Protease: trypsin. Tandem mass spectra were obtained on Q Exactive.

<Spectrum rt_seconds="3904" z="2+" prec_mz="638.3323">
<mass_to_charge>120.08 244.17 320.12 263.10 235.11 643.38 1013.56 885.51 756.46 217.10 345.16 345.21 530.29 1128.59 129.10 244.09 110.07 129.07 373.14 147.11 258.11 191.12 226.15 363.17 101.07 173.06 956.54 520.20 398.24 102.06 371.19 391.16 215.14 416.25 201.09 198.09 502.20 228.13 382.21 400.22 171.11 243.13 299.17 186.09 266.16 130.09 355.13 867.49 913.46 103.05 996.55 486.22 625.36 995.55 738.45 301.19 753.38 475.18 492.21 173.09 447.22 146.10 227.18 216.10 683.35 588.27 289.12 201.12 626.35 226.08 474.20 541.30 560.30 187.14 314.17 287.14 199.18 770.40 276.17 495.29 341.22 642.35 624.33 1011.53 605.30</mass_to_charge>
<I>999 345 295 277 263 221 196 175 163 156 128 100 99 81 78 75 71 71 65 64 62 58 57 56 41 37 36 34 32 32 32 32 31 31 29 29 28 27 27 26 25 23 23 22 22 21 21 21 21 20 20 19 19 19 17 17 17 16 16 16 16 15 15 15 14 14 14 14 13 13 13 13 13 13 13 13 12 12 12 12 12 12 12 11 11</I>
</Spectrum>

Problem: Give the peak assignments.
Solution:
* 147.11 = y1 +K
* 244.17 = y2 +P
* 345.21 = y3 +T
* 416.25 = y4 +A
* 530.29 = y5 +N
* 643.38 = y6 +L
* 756.46 = y7 +I
* 885.51 = y8 +E
* 956.54 = y9 +A
* 1013.56 = y10 +G
* 1128.59 = y11 +D
* 263.10 = b2 +FD
* 320.12 = b3 +G
* 391.16 = b4 +A
* 520.20 = b5 +E
* 129.10 = y1-H2O
* 130.09 = y1-NH3
* 226.15 = y2-H2O
* 398.24 = y4-H2O
* 626.35 = y6-NH3
* 738.45 = y7-H2O
* 867.49 = y8-H2O
* 995.55 = y10-H2O
* 502.20 = b5-H2O
* 235.11 = a2
* 363.17 = a4
* 492.21 = a5
* 101.07 = int. GA-CO
* 129.07 = int. GA
* 173.06 = int. DG
* 173.09 = int. AT
* 186.09 = int. NA
* 199.18 = int. IL-CO
* 201.09 = int. AE
* 215.14 = int. EI-CO
* 227.18 = int. IL
* 228.13 = int. LN
* 243.13 = int. EI
* 244.09 = int. DGA
* 258.11 = int. GAE
* 287.14 = int. NAT
* 299.17 = int. LNA
* 314.17 = int. AEI
* 341.22 = int. ILN
* 371.19 = int. GAEI
* 373.14 = int. DGAE
* 400.22 = int. LNAT
* 102.06 = imm. E
* 120.08 = imm. F
* 996.55 = y10-H2O isotope

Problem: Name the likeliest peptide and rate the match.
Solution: FDGAEILNATPK, 99%

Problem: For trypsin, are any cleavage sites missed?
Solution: There are none.

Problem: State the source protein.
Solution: Oligopeptide/dipeptide ABC transporter, ATPase subunit (Pden_1325, A1B1N6), residues 69 to 80.